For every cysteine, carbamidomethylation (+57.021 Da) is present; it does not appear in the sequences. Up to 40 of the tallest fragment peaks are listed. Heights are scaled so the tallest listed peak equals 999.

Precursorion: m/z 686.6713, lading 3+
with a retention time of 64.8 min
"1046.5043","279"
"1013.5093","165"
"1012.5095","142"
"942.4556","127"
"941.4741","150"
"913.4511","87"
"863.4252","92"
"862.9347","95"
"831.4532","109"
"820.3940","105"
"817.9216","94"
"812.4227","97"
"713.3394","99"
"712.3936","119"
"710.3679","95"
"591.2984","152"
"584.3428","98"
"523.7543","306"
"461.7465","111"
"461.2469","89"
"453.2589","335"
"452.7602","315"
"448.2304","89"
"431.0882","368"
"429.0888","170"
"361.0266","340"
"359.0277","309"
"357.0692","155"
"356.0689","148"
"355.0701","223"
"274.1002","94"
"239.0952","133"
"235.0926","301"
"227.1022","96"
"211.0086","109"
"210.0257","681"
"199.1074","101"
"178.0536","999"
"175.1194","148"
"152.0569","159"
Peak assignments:
235.0926: y2+
591.2984: y5+
1046.5043: y9+
523.7543: y9++
584.3428: b5+
712.3936: b6+
941.4741: b8+
1012.5095: b9+
862.9347: b15++
1013.5093: b9+ M+1
Ranking:
1. KVDLQQNDAPETQKEVTD (confidence 0.90)
PTMs: none | Monoisotopic mass: 2056.9913 Da | Backbone bonds with an ion: 7 of 17 | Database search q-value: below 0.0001 | Order not shown by the fragments: K1-Q5, N7-D8, P10-Q13, K14-E15, T17-D18

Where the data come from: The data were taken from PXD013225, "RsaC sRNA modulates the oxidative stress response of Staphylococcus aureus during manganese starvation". Taxonomy: Staphylococcus aureus. The protease here was trypsin.